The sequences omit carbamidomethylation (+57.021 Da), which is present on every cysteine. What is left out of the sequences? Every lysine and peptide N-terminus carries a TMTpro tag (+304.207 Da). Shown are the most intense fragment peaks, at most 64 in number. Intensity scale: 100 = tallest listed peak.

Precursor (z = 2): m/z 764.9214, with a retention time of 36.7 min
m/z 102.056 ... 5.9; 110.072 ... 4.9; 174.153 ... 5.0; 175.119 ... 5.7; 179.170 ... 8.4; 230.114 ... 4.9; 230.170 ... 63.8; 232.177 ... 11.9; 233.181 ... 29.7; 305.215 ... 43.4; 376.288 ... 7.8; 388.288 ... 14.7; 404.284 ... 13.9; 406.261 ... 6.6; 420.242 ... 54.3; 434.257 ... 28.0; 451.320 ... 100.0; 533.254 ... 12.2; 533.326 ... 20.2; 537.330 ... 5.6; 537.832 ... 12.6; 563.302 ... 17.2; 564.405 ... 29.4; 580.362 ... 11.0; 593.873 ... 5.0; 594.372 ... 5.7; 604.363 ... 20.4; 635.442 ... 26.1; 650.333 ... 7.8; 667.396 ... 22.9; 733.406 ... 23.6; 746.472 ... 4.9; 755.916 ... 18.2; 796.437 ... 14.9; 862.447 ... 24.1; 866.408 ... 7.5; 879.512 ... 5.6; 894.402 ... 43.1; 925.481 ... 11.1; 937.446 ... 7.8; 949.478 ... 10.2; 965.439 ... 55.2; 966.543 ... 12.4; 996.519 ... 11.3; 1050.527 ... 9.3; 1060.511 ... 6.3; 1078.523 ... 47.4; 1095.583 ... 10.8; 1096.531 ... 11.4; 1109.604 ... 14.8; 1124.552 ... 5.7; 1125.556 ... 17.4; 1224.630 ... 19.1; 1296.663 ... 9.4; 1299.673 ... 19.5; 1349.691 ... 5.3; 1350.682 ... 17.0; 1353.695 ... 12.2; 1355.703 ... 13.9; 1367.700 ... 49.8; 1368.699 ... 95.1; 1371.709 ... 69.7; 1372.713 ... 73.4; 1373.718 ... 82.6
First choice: DLAEESEK
Confidence: 99%
Molecular formula: C53[13C]14H111N11[15N]4O24 | Calculated mass: 1527.8277 Da | Error: +0.3 ppm | Bonds covered: 7 of 7 | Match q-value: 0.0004 | Protein match: Protein KHNYN (KHNYN, O15037) | Observed mass: 1527.828 Da
Explained peaks:
| m/z | ion |
|---|---|
| 102.056 | immonium E |
| 305.215 | tag ion |
| 420.242 | b1 |
| 451.320 | y1 |
| 533.326 | b2 |
| 580.362 | y2 |
| 604.363 | b3 |
| 667.396 | y3 |
| 733.406 | b4 |
| 755.916 | parent-H2O++ |
| 796.437 | y4 |
| 862.447 | b5 |
| 925.481 | y5 |
| 949.478 | b6 |
| 996.519 | y6 |
| 1050.527 | a7 |
| 1060.511 | b7-H2O |
| 1078.523 | b7 |
| 1109.604 | y7 |
Another precursor seems to contribute: EESDEALK, 2+, precursor 764.92. Ions: b2 563.302, y2 564.405, y3 635.442, b3 650.333, y5 879.512, b5 894.402, b6 965.439, y6 966.543, y7 1095.583

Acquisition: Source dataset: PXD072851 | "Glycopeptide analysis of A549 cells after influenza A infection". Sample details: organism: Homo sapiens; influenza A virus; strain: A549; material: cells; fraction: F13. The protease used was trypsin. The spectra were recorded with HCD fragmentation.